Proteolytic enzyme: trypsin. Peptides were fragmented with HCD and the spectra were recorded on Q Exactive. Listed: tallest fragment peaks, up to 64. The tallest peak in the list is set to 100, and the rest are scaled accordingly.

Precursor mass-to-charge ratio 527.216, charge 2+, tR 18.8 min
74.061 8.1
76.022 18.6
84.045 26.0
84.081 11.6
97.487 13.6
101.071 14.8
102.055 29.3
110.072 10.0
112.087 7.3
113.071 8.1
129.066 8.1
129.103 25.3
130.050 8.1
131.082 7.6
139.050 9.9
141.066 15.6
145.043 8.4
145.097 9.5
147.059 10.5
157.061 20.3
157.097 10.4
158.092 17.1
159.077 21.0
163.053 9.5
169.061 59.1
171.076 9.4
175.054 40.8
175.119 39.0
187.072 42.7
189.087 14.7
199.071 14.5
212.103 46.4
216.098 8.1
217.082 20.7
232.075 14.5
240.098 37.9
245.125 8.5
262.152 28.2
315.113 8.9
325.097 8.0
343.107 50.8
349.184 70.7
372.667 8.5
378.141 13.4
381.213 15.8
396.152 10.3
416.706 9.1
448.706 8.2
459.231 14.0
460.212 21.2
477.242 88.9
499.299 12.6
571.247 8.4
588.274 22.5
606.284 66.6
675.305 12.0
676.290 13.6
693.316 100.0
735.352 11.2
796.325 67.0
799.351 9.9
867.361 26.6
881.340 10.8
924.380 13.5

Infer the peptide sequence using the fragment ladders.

From precursor m/z 527.216 and charge 2+, the neutral mass comes to 1052.417 Da.

For the y series, read from the C-terminus and start from water plus a proton (19.018):
y1 175.119: +156.101 = R
y2 262.152: +87.033 = S
y3 349.184: +87.032 = S
y4 477.242: +128.058 = Q
y5 606.284: +129.042 = E
y6 693.316: +87.032 = S
y7 796.325: +103.009 = C
y8 867.361: +71.036 = A
y9 924.380: +57.019 = G
Step from the last y ion to MH+: 129.04 = E

Peptide match EGACSEQSSR; calc. mass 1052.419 Da.

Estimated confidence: firm, 99%
Assignments:
175.119,y1
262.152,y2
349.184,y3
477.242,y4
606.284,y5
693.316,y6
796.325,y7
867.361,y8
924.380,y9
187.072,b2
158.092,y1-NH3
245.125,y2-NH3
459.231,y4-H2O
460.212,y4-NH3
588.274,y5-H2O
675.305,y6-H2O
676.290,y6-NH3
169.061,b2-H2O
240.098,b3-H2O
343.107,b4-H2O
102.055,a1
159.077,a2
129.066,GA internal
147.059,AC-CO internal
175.054,AC internal
189.087,SE-CO internal
199.071,SE-H2O internal
216.098,QS internal
217.082,SE internal
232.075,GAC internal
84.045,E-H2O immonium
101.071,Q immonium
112.087,R-NH3 immonium